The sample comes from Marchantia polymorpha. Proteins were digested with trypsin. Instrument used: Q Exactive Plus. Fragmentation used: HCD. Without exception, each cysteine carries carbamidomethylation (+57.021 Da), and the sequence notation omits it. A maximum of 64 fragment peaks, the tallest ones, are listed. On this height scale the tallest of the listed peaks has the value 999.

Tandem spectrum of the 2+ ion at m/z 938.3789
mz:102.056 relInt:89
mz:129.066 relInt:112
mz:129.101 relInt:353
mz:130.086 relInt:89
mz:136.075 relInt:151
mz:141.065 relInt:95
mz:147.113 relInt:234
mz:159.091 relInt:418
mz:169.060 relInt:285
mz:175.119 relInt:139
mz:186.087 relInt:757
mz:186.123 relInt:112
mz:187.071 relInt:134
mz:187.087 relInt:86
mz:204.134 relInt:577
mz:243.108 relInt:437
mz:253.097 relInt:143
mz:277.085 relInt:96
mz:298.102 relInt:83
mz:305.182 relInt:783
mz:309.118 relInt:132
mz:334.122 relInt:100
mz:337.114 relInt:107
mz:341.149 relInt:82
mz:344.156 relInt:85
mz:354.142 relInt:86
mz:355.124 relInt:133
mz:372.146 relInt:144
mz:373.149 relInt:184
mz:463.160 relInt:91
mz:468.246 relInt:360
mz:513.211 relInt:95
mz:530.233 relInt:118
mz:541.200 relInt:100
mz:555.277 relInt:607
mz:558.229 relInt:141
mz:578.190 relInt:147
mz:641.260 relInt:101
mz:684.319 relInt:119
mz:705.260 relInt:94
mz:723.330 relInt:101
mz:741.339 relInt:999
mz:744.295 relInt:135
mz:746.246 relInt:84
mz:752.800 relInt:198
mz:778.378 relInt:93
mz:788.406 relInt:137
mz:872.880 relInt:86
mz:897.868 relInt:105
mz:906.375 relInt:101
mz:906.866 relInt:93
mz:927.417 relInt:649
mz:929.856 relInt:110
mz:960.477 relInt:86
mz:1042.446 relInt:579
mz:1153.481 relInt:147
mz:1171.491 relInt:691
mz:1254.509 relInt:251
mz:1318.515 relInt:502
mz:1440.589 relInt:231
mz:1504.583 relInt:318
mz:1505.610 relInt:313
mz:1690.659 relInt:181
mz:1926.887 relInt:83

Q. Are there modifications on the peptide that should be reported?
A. Yes, it is modified: oxidation on M6.

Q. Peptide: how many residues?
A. Length: 16 residues.

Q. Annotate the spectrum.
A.
y1 +K: 147.113
y2 +G: 204.134
y3 +T: 305.182
y4 +Y: 468.246
y5 +S: 555.277
y6 +E: 684.319
y7 +G: 741.339
y8 +W: 927.417
y9 +D: 1042.446
y10 +E: 1171.491
y11 +M(ox): 1318.515
y12 +W: 1504.583
y12++: 752.800
y14 +GE: 1690.659
b2 +GQ: 186.087
b3 +G: 243.108
b4 +E: 372.146
b5 +W: 558.229
b6 +M(ox): 705.260
y1-H2O: 129.101
y1-NH3: 130.086
y2-H2O: 186.123
y7-H2O: 723.330
y9-NH3++: 513.211
y10-H2O: 1153.481
y12-NH3++: 744.295
b2-NH3: 169.060
b4-H2O: 354.142
b4-NH3: 355.124
b5-NH3: 541.200
a4: 344.156
a5: 530.233
precursor-CH4SO++: 906.375
precursor-NH3++: 929.856
internal GE: 187.071
internal M(ox)E: 277.085
internal WM(ox): 334.122
internal GEW: 373.149
internal EWM(ox): 463.160
internal WM(ox)ED: 578.190
immonium E: 102.056
immonium Y: 136.075
immonium W: 159.091

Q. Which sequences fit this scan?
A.
#1 GQGEWM(ox)EDWGESYTGK (99%)

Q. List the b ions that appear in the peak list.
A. b2, b3, b4, b5 and b6.

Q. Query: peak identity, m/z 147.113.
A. The identity of the m/z 147.113 peak is y1: the last residue (K), charge 1+.

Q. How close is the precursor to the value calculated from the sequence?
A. m/z (calc) = 938.3781; error = +0.8 ppm.